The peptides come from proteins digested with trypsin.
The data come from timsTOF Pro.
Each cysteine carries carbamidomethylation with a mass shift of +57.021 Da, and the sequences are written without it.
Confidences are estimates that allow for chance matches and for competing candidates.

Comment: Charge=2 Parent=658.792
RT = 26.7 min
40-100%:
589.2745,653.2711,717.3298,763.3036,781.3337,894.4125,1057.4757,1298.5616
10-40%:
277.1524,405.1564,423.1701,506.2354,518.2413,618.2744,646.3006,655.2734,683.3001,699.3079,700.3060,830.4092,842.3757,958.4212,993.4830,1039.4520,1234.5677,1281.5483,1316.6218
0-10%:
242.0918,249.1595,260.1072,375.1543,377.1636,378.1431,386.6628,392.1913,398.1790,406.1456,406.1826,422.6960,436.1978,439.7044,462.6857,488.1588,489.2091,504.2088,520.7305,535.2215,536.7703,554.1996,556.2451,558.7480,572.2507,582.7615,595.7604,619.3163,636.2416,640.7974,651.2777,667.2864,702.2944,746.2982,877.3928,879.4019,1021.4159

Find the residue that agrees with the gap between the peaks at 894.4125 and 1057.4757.
The interval measures 163.0632 and matches tyrosine (Y), residue mass 163.0633.

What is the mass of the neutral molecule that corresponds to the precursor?
1315.569 Da. Working: subtract the proton mass 1.00728 from the m/z, then multiply by 2.

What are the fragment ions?
m/z 392.1913: y3 +NMK
m/z 506.2354: y4 +N
m/z 653.2711: y5 +M(+15.99)
m/z 781.3337: y6 +Q
m/z 894.4125: y7 +L
m/z 1057.4757: y8 +Y
m/z 260.1072: b2 +QM
m/z 423.1701: b3 +Y
m/z 1039.4520: b8
m/z 489.2091: y4-NH3
m/z 589.2745: y5-CH4SO
m/z 636.2416: y5-NH3
m/z 717.3298: y6-CH4SO
m/z 830.4092: y7-CH4SO
m/z 877.3928: y7-NH3
m/z 993.4830: y8-CH4SO
m/z 520.7305: y8-NH3^2
m/z 242.0918: b2-H2O
m/z 405.1564: b3-H2O
m/z 406.1456: b3-NH3
m/z 518.2413: b4-H2O
m/z 646.3006: b5-H2O
m/z 1021.4159: b8-H2O

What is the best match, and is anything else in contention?
#1 QMYLQM(+15.99)NNMK (confidence 99%)

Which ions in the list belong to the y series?
y3, y4, y5, y6, y7 and y8.